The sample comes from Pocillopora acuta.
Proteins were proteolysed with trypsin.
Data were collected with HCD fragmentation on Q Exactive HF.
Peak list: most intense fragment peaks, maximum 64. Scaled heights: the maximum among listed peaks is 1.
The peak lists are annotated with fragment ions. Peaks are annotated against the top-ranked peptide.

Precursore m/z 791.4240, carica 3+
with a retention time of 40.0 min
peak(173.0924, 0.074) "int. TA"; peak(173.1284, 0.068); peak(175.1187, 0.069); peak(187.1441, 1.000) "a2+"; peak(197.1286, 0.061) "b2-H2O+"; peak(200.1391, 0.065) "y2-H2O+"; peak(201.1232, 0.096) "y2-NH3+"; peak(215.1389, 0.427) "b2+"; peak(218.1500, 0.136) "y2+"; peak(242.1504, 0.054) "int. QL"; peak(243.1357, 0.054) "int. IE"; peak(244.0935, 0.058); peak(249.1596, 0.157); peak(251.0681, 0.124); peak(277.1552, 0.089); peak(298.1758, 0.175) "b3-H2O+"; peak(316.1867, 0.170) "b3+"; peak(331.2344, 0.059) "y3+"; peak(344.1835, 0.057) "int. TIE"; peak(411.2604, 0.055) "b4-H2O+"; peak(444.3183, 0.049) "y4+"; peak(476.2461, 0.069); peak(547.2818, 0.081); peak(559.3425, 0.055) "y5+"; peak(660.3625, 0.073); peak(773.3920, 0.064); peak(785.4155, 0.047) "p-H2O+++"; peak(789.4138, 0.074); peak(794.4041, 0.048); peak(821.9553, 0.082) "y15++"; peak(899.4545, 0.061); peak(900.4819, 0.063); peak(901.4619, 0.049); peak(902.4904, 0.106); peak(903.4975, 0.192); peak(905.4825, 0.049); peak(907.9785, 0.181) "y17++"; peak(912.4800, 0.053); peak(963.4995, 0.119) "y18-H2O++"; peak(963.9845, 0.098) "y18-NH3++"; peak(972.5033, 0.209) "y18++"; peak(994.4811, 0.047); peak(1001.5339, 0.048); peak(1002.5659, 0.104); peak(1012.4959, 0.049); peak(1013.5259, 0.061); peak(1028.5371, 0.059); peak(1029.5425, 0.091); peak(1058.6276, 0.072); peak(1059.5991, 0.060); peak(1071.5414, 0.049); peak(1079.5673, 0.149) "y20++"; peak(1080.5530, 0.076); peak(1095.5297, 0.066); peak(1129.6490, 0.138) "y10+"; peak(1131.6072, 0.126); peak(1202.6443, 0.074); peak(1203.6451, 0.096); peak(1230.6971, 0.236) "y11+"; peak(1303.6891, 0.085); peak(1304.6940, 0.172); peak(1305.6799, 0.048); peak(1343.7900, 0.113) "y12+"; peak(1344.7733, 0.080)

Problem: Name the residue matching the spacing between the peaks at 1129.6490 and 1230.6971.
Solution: The residue mass of threonine (T) is 101.0477, which matches the gap of 101.0481.

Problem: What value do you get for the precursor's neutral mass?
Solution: Neutral mass: 2371.250 Da; formula: (m/z − 1.00728) × 3.

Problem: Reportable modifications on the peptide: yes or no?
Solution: The answer is no.

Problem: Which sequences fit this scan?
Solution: TITIEGDGNQLTAEELKDIIAK 0.99

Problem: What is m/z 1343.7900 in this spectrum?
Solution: Identity of m/z 1343.7900: y12+ - the last 12 residues (LTAEELKDIIAK), charge 1+.